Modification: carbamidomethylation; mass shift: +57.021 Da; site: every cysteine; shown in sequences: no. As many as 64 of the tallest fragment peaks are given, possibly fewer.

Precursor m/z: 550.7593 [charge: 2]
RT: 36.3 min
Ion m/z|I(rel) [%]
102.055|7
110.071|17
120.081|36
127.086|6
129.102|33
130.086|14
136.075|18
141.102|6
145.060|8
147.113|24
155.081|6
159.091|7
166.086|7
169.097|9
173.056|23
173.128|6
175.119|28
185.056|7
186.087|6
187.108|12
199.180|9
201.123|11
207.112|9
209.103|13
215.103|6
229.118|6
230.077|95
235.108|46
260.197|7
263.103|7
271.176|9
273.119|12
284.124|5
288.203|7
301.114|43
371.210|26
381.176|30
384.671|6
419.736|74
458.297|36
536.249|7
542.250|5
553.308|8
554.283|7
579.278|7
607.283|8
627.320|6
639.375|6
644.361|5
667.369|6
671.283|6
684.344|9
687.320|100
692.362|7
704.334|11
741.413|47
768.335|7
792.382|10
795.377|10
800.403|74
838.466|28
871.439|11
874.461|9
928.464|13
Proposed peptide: DGGALGRGPWD
ID confidence: 99%
Mods: none
Theoretical neutral mass: 1099.5047 Da
Matched intensity: 36%
Bonds covered: 6 of 10
Protein: Natriuretic peptides A (NPPA, P01160)
Residues: 93-103
Order not shown by the fragments: D1-G2, G6-R7, P9-D11
Fragment matches:
  145.06 a2
  159.09 immonium W
  173.06 b2
  186.09 internal GGA
  230.08 b3
  273.12 a4
  301.11 b4
  542.25 parent-NH3^2+
  627.32 b7
  684.34 b8
  687.32 y6
  800.40 y7
  871.44 y8
  928.46 y9

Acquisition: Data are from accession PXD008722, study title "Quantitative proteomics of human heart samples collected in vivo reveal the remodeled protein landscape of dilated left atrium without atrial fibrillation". The sample originates from Homo sapiens. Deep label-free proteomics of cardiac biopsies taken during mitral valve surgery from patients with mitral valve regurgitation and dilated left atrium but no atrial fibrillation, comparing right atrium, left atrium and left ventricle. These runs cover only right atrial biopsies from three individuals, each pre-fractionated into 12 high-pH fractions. The sample: material: right atrium biopsy; clinical group: mitral valve regurgitation; fraction: 1. Digest: trypsin. Spectra were recorded on Q Exactive using HCD fragmentation.